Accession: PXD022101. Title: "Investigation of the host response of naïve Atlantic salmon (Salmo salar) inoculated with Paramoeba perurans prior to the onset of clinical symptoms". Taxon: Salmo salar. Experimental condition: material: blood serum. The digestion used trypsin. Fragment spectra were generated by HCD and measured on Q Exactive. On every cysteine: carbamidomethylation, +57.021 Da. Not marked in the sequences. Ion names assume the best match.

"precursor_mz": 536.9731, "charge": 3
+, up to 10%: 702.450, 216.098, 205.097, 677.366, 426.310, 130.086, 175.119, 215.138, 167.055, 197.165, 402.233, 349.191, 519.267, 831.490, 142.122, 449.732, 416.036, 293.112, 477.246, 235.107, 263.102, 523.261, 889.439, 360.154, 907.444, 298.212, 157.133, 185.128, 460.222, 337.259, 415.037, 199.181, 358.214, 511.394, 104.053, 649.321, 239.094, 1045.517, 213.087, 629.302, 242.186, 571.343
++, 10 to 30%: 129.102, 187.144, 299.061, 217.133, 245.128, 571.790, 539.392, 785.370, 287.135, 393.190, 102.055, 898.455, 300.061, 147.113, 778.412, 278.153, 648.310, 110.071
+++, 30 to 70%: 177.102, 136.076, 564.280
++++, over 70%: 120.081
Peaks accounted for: 147.113 -> y1 +K, 278.153 -> y2 +M, 349.191 -> y3 +A, 477.246 -> y4 +Q, 564.280 -> y5 +S, 677.366 -> y6 +I, 778.412 -> y7 +T, 907.444 -> y8 +E, 242.186 -> b2 +KL, 426.310 -> b4 +LA, 539.392 -> b5 +L, 702.450 -> b6 +Y, 831.490 -> b7 +E, 129.102 -> y1-H2O, 130.086 -> y1-NH3, 460.222 -> y4-NH3, 889.439 -> y8-H2O, 337.259 -> b3-H2O, 511.394 -> a5, 287.135 -> int(SQA), 298.212 -> int(LLA), 102.055 -> immonium E, 104.053 -> immonium M, 136.076 -> immonium Y
Candidate peptides:
1. KLLALYETISQAMK: 99%
Elemental formula: C73H125N17O21S | Backbone bonds with an ion: 11 of 13 | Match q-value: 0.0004 | Measured neutral mass: 1607.897 Da | Stretches of unproven order: K1-L2, L3-A4